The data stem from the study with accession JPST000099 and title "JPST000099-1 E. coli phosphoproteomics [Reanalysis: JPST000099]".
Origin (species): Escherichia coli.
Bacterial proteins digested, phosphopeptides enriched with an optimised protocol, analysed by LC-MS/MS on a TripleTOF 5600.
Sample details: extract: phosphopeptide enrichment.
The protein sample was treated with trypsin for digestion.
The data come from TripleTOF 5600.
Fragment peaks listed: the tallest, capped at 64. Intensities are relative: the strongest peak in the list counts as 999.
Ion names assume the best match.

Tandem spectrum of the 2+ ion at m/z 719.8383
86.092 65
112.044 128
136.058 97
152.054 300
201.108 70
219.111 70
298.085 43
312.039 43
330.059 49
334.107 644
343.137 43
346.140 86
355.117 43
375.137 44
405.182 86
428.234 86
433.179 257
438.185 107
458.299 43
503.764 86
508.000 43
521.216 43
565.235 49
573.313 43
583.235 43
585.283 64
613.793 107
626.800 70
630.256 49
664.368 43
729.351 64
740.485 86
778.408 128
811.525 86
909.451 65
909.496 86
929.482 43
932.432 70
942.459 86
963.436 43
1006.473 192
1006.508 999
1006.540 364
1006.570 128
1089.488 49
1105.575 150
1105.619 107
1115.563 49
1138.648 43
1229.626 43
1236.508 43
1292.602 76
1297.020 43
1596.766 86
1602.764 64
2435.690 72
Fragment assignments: y3 +C(+57.02)MK = 438.185; y5 +LL = 664.368; y7 +GG = 778.408; y8 +M = 909.451; y9 +P = 1006.473; y10 +V = 1105.575; y11(2+) +M(+15.99) = 626.800; b3 +DAM(+15.99) = 334.107; b4 +V = 433.179; a4 = 405.182
Matches:
1) DAM(+15.99)VPMGGLLC(+57.02)MK | almost certain, 99%
Calculated mass: 1437.6488 Da; Precursor error: +9.2 ppm; Share of listed intensity explained: 28%; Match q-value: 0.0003; From protein: Tryptophanase (tnaA, Q8XB34); Protein positions: 271-283; Order not shown by the fragments: D1-A2, C11-K13